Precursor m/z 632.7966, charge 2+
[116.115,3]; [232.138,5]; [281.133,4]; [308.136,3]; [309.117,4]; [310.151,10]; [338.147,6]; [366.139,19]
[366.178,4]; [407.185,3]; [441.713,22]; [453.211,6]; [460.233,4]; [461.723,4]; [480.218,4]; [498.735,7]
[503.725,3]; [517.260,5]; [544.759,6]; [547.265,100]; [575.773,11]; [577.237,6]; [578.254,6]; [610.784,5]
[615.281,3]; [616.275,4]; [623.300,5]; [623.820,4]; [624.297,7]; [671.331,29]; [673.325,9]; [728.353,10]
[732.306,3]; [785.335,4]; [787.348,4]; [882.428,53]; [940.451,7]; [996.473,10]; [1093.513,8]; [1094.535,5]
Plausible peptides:
- [Carbamidomethyl]-GGPGGPGGPGGPMGR | fair
Measured neutral mass: 1263.579 Da
Ion assignments: 232.138 is y2 | 460.233 is y4 | 517.260 is y5 | 671.331 is y7 | 728.353 is y8 | 882.428 is y10 | 441.713 is y10++ | 996.473 is y12 | 498.735 is y12++ | 1093.513 is y13 | 547.265 is y13++ | 575.773 is y14++ | 480.218 is b6 | 308.136 is b4-H2O | 787.348 is b11-H2O | 366.178 is PGGPG internal

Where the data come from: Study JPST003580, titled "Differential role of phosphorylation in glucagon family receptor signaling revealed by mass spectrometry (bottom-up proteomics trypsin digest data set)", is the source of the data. The material is from Homo sapiens. FreeStyle 293-F lysates; anti-FLAG (or streptavidin) enrichment on AssayMap Bravo; reduction, alkylation, trypsin/Lys-C digest; nanoElute C18 80 min gradient on timsTOF Pro, DDA-PASEF and DIA-PASEF; Mascot search and Skyline quantification. The peptides result from digestion with trypsin.